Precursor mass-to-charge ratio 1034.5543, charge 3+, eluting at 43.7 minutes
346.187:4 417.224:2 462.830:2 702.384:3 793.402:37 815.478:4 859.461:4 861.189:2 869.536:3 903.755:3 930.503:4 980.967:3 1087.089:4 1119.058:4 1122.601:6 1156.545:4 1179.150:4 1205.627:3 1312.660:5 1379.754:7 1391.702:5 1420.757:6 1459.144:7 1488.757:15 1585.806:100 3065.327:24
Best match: VVM(+15.99)ATDLLALTMLKPPGEFGADIVVGSGQR
Confidence: 0.90
Modifications: oxidation on M3
Chemical formula: C137H229N35O42S2
Precursor error: +3.5 ppm
Explained intensity: 68%
Bonds covered: 10 of 29
Order taken from the database: V1-M3, T5-L8, L10-K14, G17-E18, F19-D22, V24-R30
Peak annotations: 702.384 y7, 815.478 y8, 1205.627 y12, 1391.702 y14, 1488.757 y15, 1585.806 y16, 793.402 y16²⁺, 346.187 b3, 417.224 b4, 859.461 b8, 930.503 b9

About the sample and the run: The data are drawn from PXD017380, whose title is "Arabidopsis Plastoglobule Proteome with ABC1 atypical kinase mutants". organism=Arabidopsis thaliana. The study asks how loss of ABC1 atypical kinases changes the protein composition of chloroplast plastoglobules and thylakoids in Arabidopsis. Wild type and null mutants abc1k1, abc1k3 and abc1k6 were grown on soil, and plastoglobule and thylakoid proteins were separated on two gels (biological replicates). Each lane was cut into gel slices and analysed by label-free LC-MS/MS. Enzyme used for proteolysis: trypsin. Mass spectrometer: Q Exactive.